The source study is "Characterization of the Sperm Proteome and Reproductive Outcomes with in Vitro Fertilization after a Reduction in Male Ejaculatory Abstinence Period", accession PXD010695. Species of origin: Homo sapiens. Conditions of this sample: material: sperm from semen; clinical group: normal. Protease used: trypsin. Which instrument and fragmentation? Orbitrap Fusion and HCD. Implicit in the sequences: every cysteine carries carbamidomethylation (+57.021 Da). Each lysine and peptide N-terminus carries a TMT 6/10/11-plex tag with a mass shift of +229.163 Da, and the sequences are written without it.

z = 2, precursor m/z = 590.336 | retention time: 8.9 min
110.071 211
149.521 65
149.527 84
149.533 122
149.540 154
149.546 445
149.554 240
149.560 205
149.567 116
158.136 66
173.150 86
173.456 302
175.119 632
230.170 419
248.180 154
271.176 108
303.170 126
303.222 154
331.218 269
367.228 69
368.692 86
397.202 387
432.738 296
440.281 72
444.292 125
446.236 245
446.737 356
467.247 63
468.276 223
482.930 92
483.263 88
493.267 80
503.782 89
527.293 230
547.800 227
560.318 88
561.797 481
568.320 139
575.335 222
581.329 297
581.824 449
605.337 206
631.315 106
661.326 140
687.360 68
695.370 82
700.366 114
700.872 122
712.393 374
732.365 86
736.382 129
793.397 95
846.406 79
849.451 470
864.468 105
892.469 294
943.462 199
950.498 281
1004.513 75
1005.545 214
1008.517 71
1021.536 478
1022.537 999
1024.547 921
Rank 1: THHMGVIR, almost certain
Chemical formula: C48[13C]4H87N16[15N]O12S
Monoisotopic mass: 1178.6545 Da
Matched intensity: 42%
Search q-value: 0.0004
Protein match: Iron-sulfur cluster assembly factor IBA57, mitochondrial (IBA57, Q5T440)
Location: 269-276
Taxon: Homo sapiens
Measured neutral mass: 1178.657 Da
What each peak is: 110.071 [immonium H] | 175.119 [y1] | 230.170 [intact tag] | 271.176 [y2-NH3] | 303.222 [a1] | 331.218 [b1] | 368.692 [b4(2+)] | 397.202 [b5(2+)] | 440.281 [a2] | 444.292 [y4] | 446.737 [b6(2+)] | 468.276 [b2] | 575.335 [y5] | 581.329 [p-H2O(2+)] | 581.824 [p-NH3(2+)] | 605.337 [b3] | 695.370 [y6-NH3] | 712.393 [y6] | 736.382 [b4] | 793.397 [b5] | 849.451 [y7] | 864.468 [a6] | 892.469 [b6] | 1005.545 [b7]